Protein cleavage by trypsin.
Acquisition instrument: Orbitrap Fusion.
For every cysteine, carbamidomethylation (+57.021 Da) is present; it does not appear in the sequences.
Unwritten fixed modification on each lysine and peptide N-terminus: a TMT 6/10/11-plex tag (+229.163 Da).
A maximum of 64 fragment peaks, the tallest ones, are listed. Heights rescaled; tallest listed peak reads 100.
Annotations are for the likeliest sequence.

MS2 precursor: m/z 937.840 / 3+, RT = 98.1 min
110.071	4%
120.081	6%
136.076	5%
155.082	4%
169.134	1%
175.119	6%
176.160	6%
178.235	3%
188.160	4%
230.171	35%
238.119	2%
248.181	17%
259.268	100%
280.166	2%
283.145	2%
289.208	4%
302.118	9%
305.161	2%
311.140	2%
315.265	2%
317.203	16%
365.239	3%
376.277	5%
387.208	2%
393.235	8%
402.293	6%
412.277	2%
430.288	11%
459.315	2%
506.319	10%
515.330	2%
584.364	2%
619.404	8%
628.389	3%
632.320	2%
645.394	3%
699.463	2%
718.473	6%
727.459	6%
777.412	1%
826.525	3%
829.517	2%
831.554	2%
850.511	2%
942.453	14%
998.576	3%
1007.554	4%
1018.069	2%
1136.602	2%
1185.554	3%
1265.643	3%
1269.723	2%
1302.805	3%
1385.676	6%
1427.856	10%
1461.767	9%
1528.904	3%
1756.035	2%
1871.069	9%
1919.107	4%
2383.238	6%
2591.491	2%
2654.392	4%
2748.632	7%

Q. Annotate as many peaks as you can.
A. y1 = 175.12, y4 = 632.32, y6 = 942.45, b1 = 317.20, b2 = 430.29, b4 = 628.39, b5 = 727.46, b6 = 826.53, b9 = 1427.86, b10 = 1528.90, b13 = 1756.04, y2-NH3 = 305.16, b2-H2O = 412.28, a1 = 289.21, a2 = 402.29, a5 = 699.46, imm. F = 120.08, imm. Y = 136.08, tag ion = 230.17

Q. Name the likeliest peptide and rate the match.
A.
* SLPTVVKEDTVAGNYFYFFR	99%

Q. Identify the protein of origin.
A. UPF0354 protein YtpQ (ytpQ, O34496), residues 158 to 177.

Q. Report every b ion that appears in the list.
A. b1, b2, b4, b5, b6, b9, b10 and b13.